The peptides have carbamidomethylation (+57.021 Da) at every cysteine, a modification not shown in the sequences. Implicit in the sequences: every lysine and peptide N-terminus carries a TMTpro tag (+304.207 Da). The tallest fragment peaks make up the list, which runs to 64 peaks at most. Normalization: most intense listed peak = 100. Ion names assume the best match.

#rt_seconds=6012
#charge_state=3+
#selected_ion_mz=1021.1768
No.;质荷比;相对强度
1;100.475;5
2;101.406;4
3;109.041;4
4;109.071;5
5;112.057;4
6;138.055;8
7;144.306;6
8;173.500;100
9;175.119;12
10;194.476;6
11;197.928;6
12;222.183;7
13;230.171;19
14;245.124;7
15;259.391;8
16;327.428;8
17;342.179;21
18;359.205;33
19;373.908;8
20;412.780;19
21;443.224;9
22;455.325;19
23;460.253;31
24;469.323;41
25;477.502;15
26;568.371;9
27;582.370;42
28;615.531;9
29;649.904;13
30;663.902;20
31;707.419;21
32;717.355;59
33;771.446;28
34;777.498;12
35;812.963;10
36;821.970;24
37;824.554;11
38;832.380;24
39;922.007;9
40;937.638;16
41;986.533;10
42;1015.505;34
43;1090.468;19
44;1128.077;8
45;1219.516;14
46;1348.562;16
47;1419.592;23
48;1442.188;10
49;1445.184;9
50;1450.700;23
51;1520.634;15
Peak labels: y1 = 175.119; y3 = 359.205; y4 = 460.253; y6 = 717.355; y7 = 832.380; y9 = 1090.468; y10 = 1219.516; y11 = 1348.562; y12 = 1419.592; y13 = 1520.634; b2 = 824.554; b2(2+) = 412.780; b3 = 937.638; b3(2+) = 469.323; b5(2+) = 582.370; b6(2+) = 663.902; b7(2+) = 707.419; b8(2+) = 771.446; b9(2+) = 821.970; b11(2+) = 922.007; b12(2+) = 986.533; y2-NH3 = 245.124; y3-NH3 = 342.179; y4-NH3 = 443.224; b9-H2O(2+) = 812.963; precursor-NH3(3+) = 1015.505
First choice: SKLPEYSQTAEEEEDQETPSR
How sure: secure
Elemental formula: C117[13C]14H207N29[15N]4O50; Calculated monoisotopic mass: 3060.5021 Da; Share of listed intensity explained: 64%; Cleavages seen: 15 of 20; From protein: Apoptotic chromatin condensation inducer in the nucleus (Acin1, Q9JIX8); Protein positions: 236-256; Precursor neutral mass: 3060.509 Da; Residues the ladder does not order: S1-K2, P4-E5, Q16-E17, P19-S20

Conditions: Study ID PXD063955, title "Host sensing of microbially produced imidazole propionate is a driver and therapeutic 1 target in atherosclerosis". Source organism: Mus musculus. The sample was digested using trypsin. Run on Orbitrap Fusion, fragmented with HCD.